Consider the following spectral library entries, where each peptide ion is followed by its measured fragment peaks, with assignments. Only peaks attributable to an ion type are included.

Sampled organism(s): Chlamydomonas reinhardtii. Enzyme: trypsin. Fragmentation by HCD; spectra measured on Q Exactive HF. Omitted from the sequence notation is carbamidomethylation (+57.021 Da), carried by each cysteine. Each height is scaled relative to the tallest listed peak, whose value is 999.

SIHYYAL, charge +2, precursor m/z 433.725
{110.072, 481} (immonium H)
{132.102, 999} (y1)
{136.076, 500} (immonium Y)
{173.129, 109} (a2)
{201.124, 46} (b2)
{203.139, 213} (y2)
{251.150, 42} (internal IH)
{273.133, 100} (internal HY-CO)
{299.139, 23} (internal YY-CO)
{301.129, 195} (internal HY)
{320.172, 241} (b3-H2O)
{327.134, 27} (internal YY)
{338.182, 716} (b3)
{464.191, 92} (internal HYY)
{473.252, 112} (a4)
{501.245, 323} (b4)
{535.228, 37} (internal HYYA)
{636.312, 93} (a5)
{646.302, 45} (b5-H2O)
{664.307, 153} (b5)
{735.350, 52} (b6)
Assignment confidence: fairly confident, 90%

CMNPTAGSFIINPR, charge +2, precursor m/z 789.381
{104.053, 151} (immonium M)
{112.087, 134} (immonium R-NH3)
{120.081, 247} (immonium F)
{133.043, 541} (a1)
{175.119, 572} (y1)
{216.098, 256} (internal AGS)
{255.145, 190} (y2-NH3)
{264.083, 510} (a2)
{272.170, 403} (y2)
{292.078, 613} (b2)
{313.150, 141} (internal NPT)
{341.220, 137} (internal IIN)
{369.187, 142} (y3-NH3)
{386.213, 391} (y3)
{406.120, 651} (b3)
{499.299, 187} (y4)
{612.383, 142} (y5)
{759.448, 268} (y6)
{903.513, 551} (y8)
{974.534, 579} (y9)
{1075.578, 305} (y10)
{1172.638, 999} (y11)
{1286.671, 275} (y12)
Assignment confidence: confident, 99%

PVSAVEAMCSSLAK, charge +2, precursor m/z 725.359
{102.056, 96} (immonium E)
{129.102, 159} (y1-H2O)
{130.087, 68} (y1-NH3)
{133.044, 36} (immonium C(cam))
{147.113, 214} (y1)
{169.134, 999} (a2)
{197.128, 444} (b2)
{218.151, 48} (y2)
{266.150, 58} (b3-H2O)
{284.161, 249} (b3)
{327.204, 34} (a4)
{337.188, 135} (b4-H2O)
{355.199, 194} (b4)
{418.265, 46} (y4)
{454.268, 59} (b5)
{505.304, 51} (y5)
{665.333, 66} (y6)
{796.374, 68} (y7)
{867.408, 130} (y8)
{996.448, 183} (y9)
{1149.513, 137} (y11-NH3)
{1253.591, 269} (y12)
Assignment confidence: confident, 99%

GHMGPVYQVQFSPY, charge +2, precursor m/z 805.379
{101.071, 97} (immonium Q)
{104.053, 49} (immonium M)
{110.072, 96} (immonium H)
{120.081, 152} (immonium F)
{136.076, 167} (immonium Y)
{182.081, 55} (y1)
{195.088, 69} (b2)
{279.134, 999} (y2)
{326.128, 34} (b3)
{363.166, 29} (internal QFS)
{366.166, 113} (y3)
{383.149, 36} (b4)
{579.271, 74} (b6)
{714.336, 34} (a7)
{742.332, 39} (b7)
{870.394, 91} (b8)
{969.464, 71} (b9)
{1080.492, 21} (b10-NH3)
{1097.524, 47} (b10)
{1244.587, 33} (b11)
{1331.625, 64} (b12)
Assignment confidence: confident, 99%

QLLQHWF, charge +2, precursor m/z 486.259
{101.072, 140} (a1)
{110.072, 894} (immonium H)
{120.081, 686} (immonium F)
{159.092, 999} (immonium W)
{166.086, 149} (y1)
{214.155, 305} (a2)
{224.139, 155} (b2-H2O)
{225.124, 65} (b2-NH3)
{242.150, 98} (b2)
{301.675, 70} (b5-H2O^2)
{337.223, 88} (b3-H2O)
{352.165, 117} (y2)
{355.234, 46} (b3)
{379.208, 295} (internal LQH)
{394.714, 58} (b6-H2O^2)
{403.721, 40} (b6^2)
{452.206, 73} (internal QHW)
{465.283, 226} (b4-H2O)
{489.226, 175} (y3)
{565.291, 48} (internal LQHW)
{599.272, 100} (y4-H2O)
{600.257, 137} (y4-NH3)
{602.342, 280} (b5-H2O)
{730.369, 43} (y5)
Assignment confidence: fairly confident, 95%